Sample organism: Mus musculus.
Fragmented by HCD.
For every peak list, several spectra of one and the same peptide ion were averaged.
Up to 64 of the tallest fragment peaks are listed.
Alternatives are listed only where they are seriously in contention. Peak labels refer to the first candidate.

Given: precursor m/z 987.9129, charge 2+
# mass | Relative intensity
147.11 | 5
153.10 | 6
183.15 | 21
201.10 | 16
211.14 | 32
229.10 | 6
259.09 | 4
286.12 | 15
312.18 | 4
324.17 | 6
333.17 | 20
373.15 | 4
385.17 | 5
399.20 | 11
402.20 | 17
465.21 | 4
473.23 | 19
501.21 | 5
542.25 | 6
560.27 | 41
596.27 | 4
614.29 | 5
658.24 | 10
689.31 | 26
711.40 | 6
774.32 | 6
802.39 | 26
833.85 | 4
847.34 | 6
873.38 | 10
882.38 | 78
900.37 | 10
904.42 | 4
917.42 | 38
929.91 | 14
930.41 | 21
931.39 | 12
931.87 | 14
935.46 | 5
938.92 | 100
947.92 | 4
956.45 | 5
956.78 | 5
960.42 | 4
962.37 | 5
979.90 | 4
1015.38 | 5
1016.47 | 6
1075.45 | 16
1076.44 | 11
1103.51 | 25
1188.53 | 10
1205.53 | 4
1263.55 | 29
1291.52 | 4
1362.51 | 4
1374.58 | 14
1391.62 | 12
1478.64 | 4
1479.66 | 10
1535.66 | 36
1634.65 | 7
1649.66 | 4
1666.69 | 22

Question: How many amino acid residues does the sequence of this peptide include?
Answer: Residues: 18.

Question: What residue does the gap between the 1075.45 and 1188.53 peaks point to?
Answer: The observed gap, 113.08, agrees with the residue mass of leucine or isoleucine (L/I), 113.08.

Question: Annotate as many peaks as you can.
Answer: 147.11 = y1 +K; 333.17 = y3 +GE; 658.24 = y6 +SAS(+79.97); 900.37 = y8 +LE; 1015.38 = y9 +D; 211.14 = b2 +LP; 399.20 = b4 +MG; 614.29 = b6 +SQ; 774.32 = b7 +C(+57.02); 960.42 = b9 +SV; 1075.45 = b10 +D; 1188.53 = b11 +L; 402.20 = y4-H3PO4; 473.23 = y5-H3PO4; 560.27 = y6-H3PO4; 689.31 = y7-H3PO4; 802.39 = y8-H3PO4; 917.42 = y9-H3PO4; 1016.47 = y10-H3PO4; 1103.51 = y11-H3PO4; 1263.55 = y12-H3PO4; 1391.62 = y13-H3PO4; 1478.64 = y14-H3PO4; 1535.66 = y15-H3PO4; 1666.69 = y16-H3PO4; 833.85 = y16-H3PO4^2; 324.17 = b3-H2O; 596.27 = b6-H2O; 183.15 = a2; 938.92 = p-H3PO4^2; 201.10 = internal PM-CO; 229.10 = internal PM; 286.12 = internal PMG; 373.15 = internal PMGS; 501.21 = internal PMGSQ; 1076.44 = b10 13C

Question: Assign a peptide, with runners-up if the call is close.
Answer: LPMGSQC(+57.02)SVDLESAS(+79.97)GEK
Confidence in the match: confident, 98%

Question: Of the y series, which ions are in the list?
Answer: y1, y3, y6, y8 and y9.

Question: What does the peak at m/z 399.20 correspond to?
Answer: The ion b4 accounts for m/z 399.20: the first 4 residues (LPMG), charge 1+.

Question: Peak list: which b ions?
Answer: b2, b4, b6, b7, b9, b10 and b11.

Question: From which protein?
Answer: Tenascin (Tnc, Q80YX1), residues 58 to 75.